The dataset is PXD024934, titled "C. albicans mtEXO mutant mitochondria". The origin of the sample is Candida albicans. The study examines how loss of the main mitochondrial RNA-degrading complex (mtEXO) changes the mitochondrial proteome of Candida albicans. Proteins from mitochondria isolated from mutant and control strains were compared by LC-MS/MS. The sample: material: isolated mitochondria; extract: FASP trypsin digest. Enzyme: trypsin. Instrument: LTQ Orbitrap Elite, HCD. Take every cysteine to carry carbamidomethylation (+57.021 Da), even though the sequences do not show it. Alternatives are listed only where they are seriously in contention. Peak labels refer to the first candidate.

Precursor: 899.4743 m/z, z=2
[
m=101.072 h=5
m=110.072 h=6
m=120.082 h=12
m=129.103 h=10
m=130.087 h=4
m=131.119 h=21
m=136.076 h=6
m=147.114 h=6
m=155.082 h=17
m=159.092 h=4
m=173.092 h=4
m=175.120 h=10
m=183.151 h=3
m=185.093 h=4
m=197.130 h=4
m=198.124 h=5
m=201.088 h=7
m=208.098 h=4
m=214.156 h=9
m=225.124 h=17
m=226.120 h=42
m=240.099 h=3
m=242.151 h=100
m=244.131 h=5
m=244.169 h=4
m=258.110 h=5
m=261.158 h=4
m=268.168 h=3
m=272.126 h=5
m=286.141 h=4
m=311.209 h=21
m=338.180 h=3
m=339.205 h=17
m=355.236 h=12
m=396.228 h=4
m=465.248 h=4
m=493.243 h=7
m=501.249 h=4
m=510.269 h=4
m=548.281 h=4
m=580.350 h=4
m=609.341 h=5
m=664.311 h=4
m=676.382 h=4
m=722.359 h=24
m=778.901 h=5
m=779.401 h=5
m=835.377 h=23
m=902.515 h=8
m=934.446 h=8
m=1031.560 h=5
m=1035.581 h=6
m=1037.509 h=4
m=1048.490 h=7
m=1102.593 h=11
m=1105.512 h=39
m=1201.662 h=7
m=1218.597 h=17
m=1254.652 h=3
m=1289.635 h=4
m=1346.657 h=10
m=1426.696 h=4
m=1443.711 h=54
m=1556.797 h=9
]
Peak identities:
mz,ion
101.072,Imm-Q
136.076,Imm-Y
155.082,internal PG
175.120,y1
214.156,a2
225.124,b2-NH3
226.120,internal PGA
242.151,b2
268.168,internal LPG
338.180,y2
339.205,internal QLP
355.236,b3
396.228,internal QLPG
501.249,y3
510.269,internal PGAIGN
580.350,b6
664.311,y4
722.359,y13²⁺
778.901,y14²⁺
779.401,y14²⁺+i
835.377,y6
934.446,y7
1048.490,y8
1105.512,y9
1218.597,y10
1289.635,y11
1346.657,y12
1426.696,y13-NH3
1443.711,y13
1556.797,y14
Plausible peptides:
#1 IQLPGAIGNVGNYYYR (99%)
Mods: none; Formula: C83H124N22O23; Calculated mass: 1796.9210 Da; Cleavages seen: 13 of 15; Protein match: Protein-transporting protein (SEC63, A0A1D8PSM6); Taxon: Candida albicans